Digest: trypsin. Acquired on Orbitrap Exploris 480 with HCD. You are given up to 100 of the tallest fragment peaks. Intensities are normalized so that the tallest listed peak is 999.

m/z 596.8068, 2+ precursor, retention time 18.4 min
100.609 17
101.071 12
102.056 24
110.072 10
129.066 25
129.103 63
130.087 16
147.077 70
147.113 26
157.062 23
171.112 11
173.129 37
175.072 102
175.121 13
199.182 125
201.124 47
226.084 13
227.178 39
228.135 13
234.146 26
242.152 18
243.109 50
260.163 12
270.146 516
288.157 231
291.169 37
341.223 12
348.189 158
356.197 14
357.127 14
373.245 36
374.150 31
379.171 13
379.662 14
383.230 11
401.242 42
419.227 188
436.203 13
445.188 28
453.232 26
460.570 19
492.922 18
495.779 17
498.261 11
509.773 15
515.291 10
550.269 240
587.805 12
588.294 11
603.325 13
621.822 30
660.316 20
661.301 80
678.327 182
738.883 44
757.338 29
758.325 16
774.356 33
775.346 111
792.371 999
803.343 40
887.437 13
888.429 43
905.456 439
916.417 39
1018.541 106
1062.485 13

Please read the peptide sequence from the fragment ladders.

The precursor ion at m/z 596.8068 carries charge 2+, so its neutral mass is 1191.599 Da.

We read the y series from the C-terminus, starting from water plus a proton (19.018):
y1 147.113: +128.095 = K
y2 234.146: +87.033 = S
y3 291.169: +57.023 = G
y4 348.189: +57.020 = G
y5 419.227: +71.038 = A
y6 550.269: +131.042 = M
y7 678.327: +128.058 = Q
y8 792.371: +114.044 = N
y9 905.456: +113.085 = L/I
y10 1018.541: +113.085 = L/I
How far from the last y ion to MH+? 174.07 = a gap, perhaps A + C, or S + S

Here is the b series, read from the N-terminus and starting from a proton (1.007):
b2 175.072: +174.065 = a gap, perhaps A + C, or S + S
b3 288.157: +113.085 = L/I
b4 401.242: +113.085 = L/I
b5 515.291: +114.049 = N

What the steps support is [174.065]LLNQMAGGSK; they leave the rest open. L is written for L/I.

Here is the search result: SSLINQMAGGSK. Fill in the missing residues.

The gap of 174.065 is SS, calculated 174.064.
Calculated mass 1191.592 Da; observed 1191.599 Da.

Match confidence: 0.99
Annotation: 101.071 -> immonium Q, 129.066 -> internal AG, 129.103 -> y1-H2O, 130.087 -> y1-NH3, 147.077 -> a2, 147.113 -> y1, 157.062 -> b2-H2O, 173.129 -> internal SL-CO, 175.072 -> b2, 199.182 -> internal LI-CO, 201.124 -> internal SL, 227.178 -> internal LI, 228.135 -> internal IN, 234.146 -> y2, 243.109 -> internal NQ, 260.163 -> a3, 270.146 -> b3-H2O, 288.157 -> b3, 291.169 -> y3, 341.223 -> internal LIN, 348.189 -> y4, 356.197 -> internal INQ, 373.245 -> a4, 374.150 -> internal NQM, 383.230 -> b4-H2O, 401.242 -> b4, 419.227 -> y5, 445.188 -> internal NQMA, 453.232 -> y9++, 498.261 -> b5-NH3, 509.773 -> y10++, 515.291 -> b5, 550.269 -> y6, 587.805 -> p-H2O++, 588.294 -> p-NH3++, 660.316 -> y7-H2O, 661.301 -> y7-NH3, 678.327 -> y7, 774.356 -> y8-H2O, 775.346 -> y8-NH3, 792.371 -> y8, 887.437 -> y9-H2O, 888.429 -> y9-NH3, 905.456 -> y9, 1018.541 -> y10